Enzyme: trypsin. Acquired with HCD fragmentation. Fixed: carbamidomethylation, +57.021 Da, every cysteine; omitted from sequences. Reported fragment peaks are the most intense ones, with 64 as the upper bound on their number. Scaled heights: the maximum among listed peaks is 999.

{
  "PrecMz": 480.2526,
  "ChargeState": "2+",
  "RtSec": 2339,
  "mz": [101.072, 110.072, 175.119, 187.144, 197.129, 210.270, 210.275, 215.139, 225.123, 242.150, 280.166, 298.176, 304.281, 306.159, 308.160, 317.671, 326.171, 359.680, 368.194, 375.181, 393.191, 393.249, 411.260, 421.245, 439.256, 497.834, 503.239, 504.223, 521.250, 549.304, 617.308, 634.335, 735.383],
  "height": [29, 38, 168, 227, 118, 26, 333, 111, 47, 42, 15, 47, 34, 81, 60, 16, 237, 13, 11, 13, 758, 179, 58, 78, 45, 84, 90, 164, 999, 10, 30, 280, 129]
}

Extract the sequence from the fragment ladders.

In neutral form, the 2+ precursor at m/z 480.2526 has a mass of 958.491 Da.

y series, read from the C-terminus, starting from water plus a proton (19.018):
y1 175.119: +156.101 = R
y2 306.159: +131.040 = M
y3 393.191: +87.032 = S
y4 521.250: +128.059 = Q
y5 634.335: +113.085 = L/I
y6 735.383: +101.048 = T
Delta (MH+ - last y): 224.11 = unidentified residues

b-ion ladder, read starting at the N-terminus, from a single proton (1.007):
b(n) 225.123: +224.116 = unidentified residues
b(n) 326.171: +101.048 = T
b(n) 439.256: +113.085 = L/I

These singly charged ions give only part of the sequence: (224.116 Da)TLQSMR. Each L may be isoleucine.

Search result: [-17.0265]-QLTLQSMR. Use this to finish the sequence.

The gap of 224.116 is [-17.0265]-QL, calculated 224.116.
Calculated mass 958.491 Da; observed 958.491 Da.

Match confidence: 0.99
Labelled peaks: y4 521.25; y3 393.19; y5 634.34; b3 326.17; int LT-CO 187.14; y1 175.12; y4-NH3 504.22; y6 735.38; a2 197.13; int LT 215.14; y4-H2O 503.24; y2 306.16; b4-H2O 421.25; b3-H2O 308.16; a4 411.26; a3 298.18; b2 225.12; b4 439.26; int LQ 242.15; y5-NH3 617.31; imm Q 101.07; y5(2+) 317.67; y3-H2O 375.18; y6-NH3(2+) 359.68; y6(2+) 368.19; b5-H2O 549.30